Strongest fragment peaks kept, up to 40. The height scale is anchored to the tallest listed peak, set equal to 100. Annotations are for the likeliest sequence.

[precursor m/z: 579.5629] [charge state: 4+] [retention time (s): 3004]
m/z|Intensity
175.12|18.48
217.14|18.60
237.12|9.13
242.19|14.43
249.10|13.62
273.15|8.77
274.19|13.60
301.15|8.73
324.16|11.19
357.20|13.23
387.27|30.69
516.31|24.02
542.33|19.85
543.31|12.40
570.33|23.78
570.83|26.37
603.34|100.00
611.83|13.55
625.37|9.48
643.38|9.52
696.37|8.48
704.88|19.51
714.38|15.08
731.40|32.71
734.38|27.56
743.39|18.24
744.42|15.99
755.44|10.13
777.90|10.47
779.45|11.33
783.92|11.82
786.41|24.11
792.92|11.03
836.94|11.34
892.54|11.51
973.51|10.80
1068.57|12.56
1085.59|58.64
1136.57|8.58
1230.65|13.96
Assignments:
175.12 y1
242.19 b2
273.15 internal-KGS
274.19 y2
301.15 internal-GSGV
324.16 internal-SVH
357.20 y6-H2O^2
387.27 y3
516.31 y4
542.33 b6
603.34 y5
611.83 y11^2
625.37 b7-H2O
643.38 b7
696.37 y13-NH3^2
704.88 y13^2
714.38 b21^3
731.40 y6
734.38 b15-H2O^2
743.39 b15^2
744.42 b8
777.90 y14-NH3^2
783.92 b16-H2O^2
786.41 y14^2
792.92 b16^2
836.94 y15^2
1068.57 y10-NH3
1085.59 y10
1230.65 b12
Plausible peptides:
1) LKGSGVTTYSVHPGTVQSELVR | 0.99
Modified residues: none | Chemical formula: C101H167N29O33 | Intensity explained: 79% | Bond coverage: 14 of 21 | From protein: Retinol dehydrogenase 11 (RDH11, Q8TC12) | Protein's organism: Homo sapiens | Observed mass: 2314.222 Da | Residues whose order the peaks leave open: L1-K2, G3-V6, S10-V11, P13-T15

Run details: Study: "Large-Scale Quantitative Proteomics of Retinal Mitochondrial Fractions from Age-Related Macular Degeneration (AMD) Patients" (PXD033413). Taxon: Homo sapiens. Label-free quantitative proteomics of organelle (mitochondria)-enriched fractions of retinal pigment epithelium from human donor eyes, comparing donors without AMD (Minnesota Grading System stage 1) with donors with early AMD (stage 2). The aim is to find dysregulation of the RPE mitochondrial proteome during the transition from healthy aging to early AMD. Recorded for this sample: material: retinal pigment epithelium, organelle-enriched fraction; clinical group: early AMD (Minnesota Grading System stage 2). Protease for the digest: trypsin. Instrument = Orbitrap Fusion Lumos.